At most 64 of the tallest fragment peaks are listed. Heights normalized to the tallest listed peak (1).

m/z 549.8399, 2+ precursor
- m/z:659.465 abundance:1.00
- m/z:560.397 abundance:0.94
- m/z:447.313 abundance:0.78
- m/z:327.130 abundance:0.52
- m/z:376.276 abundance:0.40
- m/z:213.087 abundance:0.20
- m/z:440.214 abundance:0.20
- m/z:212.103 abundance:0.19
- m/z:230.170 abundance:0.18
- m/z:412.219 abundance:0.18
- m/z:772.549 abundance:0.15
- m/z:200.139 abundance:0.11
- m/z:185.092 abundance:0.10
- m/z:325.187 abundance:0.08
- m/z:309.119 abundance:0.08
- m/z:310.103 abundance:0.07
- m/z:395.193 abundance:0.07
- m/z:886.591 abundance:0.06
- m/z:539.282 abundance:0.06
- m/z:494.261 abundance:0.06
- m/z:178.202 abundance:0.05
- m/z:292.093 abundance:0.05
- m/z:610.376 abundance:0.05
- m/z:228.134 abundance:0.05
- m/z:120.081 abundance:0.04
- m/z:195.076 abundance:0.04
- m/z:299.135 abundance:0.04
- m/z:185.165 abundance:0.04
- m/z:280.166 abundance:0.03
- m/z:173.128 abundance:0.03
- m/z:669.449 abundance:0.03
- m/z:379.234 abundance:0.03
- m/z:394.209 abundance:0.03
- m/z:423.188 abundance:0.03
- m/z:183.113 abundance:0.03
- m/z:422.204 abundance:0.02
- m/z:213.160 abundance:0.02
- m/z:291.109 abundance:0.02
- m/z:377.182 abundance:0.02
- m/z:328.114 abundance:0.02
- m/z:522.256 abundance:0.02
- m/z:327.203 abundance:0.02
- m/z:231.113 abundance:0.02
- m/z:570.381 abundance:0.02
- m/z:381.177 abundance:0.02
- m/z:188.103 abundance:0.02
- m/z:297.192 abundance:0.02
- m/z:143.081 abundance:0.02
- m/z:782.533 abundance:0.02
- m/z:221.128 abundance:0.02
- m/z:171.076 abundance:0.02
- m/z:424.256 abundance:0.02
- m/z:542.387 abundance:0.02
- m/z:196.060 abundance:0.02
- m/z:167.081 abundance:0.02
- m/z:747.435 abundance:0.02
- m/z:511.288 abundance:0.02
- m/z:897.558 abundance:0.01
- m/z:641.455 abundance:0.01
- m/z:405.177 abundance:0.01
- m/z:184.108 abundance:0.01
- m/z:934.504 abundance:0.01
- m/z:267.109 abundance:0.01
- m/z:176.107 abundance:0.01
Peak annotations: 376.276 (y1 +K(tmt)), 447.313 (y2 +A), 560.397 (y3 +I), 659.465 (y4 +V), 772.549 (y5 +I), 886.591 (y6 +N), 213.087 (b2 +DP), 327.130 (b3 +N), 440.214 (b4 +I), 539.282 (b5 +V), 542.387 (y3-H2O), 641.455 (y4-H2O), 195.076 (b2-H2O), 309.119 (b3-H2O), 310.103 (b3-NH3), 422.204 (b4-H2O), 423.188 (b4-NH3), 522.256 (b5-NH3), 185.092 (a2), 299.135 (a3), 412.219 (a4), 511.288 (a5), 184.108 (int(PN-CO)), 185.165 (int(IV-CO)), 200.139 (int(NI-CO)), 212.103 (int(PN)), 213.160 (int(IV)), 228.134 (int(NI)), 325.187 (int(PNI)), 327.203 (int(NIV)), 424.256 (int(PNIV)), 230.170 (whole tag)
Suggested sequence: DPNIVIAK(tmt) (almost certain, 99%)
Mods: a TMT 6/10/11-plex tag on K8
Elemental formula: C47[13C]4H88N11[15N]O14
Precursor error: +0.5 ppm
From protein: Protein disulfide-isomerase A3 (Pdia3, P27773)
Protein positions: 426-433
Measured neutral mass: 1097.665 Da
Order taken from the database: D1-P2

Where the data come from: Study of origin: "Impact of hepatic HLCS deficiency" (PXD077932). Derived from Mus musculus. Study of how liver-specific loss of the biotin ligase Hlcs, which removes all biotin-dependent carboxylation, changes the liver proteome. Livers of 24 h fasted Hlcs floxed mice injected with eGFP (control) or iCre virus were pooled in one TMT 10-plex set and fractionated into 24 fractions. Experimental condition: run type: fraction series; material: liver; genotype: Hlcs floxed; time: 24 h fasted; tmt mix: eGFP-injected control and iCre-injected Hlcs liver knockout; fraction: 19. Protein cleavage by trypsin. Fragment spectra were generated by HCD and measured on Orbitrap Fusion Lumos.